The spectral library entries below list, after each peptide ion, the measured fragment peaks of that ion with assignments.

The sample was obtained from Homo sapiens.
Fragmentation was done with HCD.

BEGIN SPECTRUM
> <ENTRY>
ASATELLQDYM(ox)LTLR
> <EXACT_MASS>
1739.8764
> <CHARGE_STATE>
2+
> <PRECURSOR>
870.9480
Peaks
159.077: 5 [b(2)]
173.093: 3 [internal AT]
175.119: 12 [y(1)]
212.103: 19 [b(3)-H2O]
231.098: 14 [internal TE]
242.114: 9
243.133: 4 [internal EL]
284.123: 8 [internal ATE-H2O]
286.141: 3
288.204: 11 [y(2)]
294.952: 3
302.135: 12 [internal ATE]
313.151: 18 [b(4)-H2O]
326.172: 3 [internal TEL-H2O]
331.162: 13 [b(4)]
344.182: 15 [internal TEL]
353.147: 5
371.157: 10
389.168: 3 [internal SATE]
389.253: 15 [y(3)]
403.300: 4
414.202: 3
424.183: 16
427.255: 3
442.194: 28 [b(5)-H2O]
460.209: 19 [b(5)]
466.232: 5
484.239: 27
502.264: 4
502.337: 14 [y(4)]
510.257: 3
528.266: 5 [y(8)++]
537.267: 15
545.293: 4 [a(6)]
555.280: 36 [b(6)-H2O]
573.290: 22 [b(6)]
597.326: 4
615.335: 3
641.353: 4 [y(10)++]
649.374: 14 [y(5)]
650.360: 5
668.366: 15 [b(7)-H2O]
686.375: 5 [b(7)]
691.984: 3
748.436: 20 [y(6)-CH4SO]
812.435: 29 [y(6)]
814.431: 3 [b(8)]
863.468: 24 [y(7)-CH4SO]
927.463: 58 [y(7)]
974.492: 4
991.523: 51 [y(8)-CH4SO]
1037.514: 4 [y(8)-H2O]
1038.496: 12 [y(8)-NH3]
1055.522: 100 [y(8)]
1104.612: 32 [y(9)-CH4SO]
1111.761: 3
1168.608: 83 [y(9)]
1217.692: 21 [y(10)-CH4SO]
1279.924: 3
1281.686: 38 [y(10)]
1346.728: 3 [y(11)-CH4SO]
1347.731: 4 [y(11)-CH4SO iso1]
1355.740: 3
1410.743: 11 [y(11)]
END SPECTRUM
Assignment confidence: 0.99